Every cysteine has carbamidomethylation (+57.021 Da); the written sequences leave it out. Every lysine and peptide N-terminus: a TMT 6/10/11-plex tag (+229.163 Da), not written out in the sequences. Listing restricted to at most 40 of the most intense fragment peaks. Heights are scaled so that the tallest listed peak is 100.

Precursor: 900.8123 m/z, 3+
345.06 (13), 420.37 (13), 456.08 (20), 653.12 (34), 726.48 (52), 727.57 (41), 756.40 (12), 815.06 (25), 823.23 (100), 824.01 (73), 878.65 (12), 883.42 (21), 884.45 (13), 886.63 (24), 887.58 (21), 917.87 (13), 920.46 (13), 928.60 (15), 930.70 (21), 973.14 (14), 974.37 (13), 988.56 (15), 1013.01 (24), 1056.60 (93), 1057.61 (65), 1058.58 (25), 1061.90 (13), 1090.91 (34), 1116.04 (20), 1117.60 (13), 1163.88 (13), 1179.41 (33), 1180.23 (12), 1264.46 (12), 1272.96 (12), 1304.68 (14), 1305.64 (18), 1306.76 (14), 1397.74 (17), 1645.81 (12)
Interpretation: DLVAQTAQPDQPNYGFPLDLLR
Est. probability: 90%
Not ruled out: none close
Modifications: only the fixed ones | Error: +1.1 ppm | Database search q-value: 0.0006 | Protein's organism: Homo sapiens | Measured neutral mass: 2699.415 Da | Stretches of unproven order: D1-Q5, T6-A7, P9-Q11, P12-Y14, G15-F16, P17-R22
Identified fragments: [(653.12, "y11^2"), (726.48, "y6"), (756.40, "b5"), (823.23, "y14^2"), (928.60, "b7"), (930.70, "y8"), (973.14, "y17^2"), (1056.60, "b8"), (1057.61, "b8 isotope"), (1304.68, "y11")]

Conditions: Derived from Homo sapiens. Sample details: fraction: 17. Digestion of the proteins employed trypsin. Recorded with CID fragmentation (instrument: Orbitrap Fusion Lumos). Expect fragment mass errors of up to 0.5 m/z.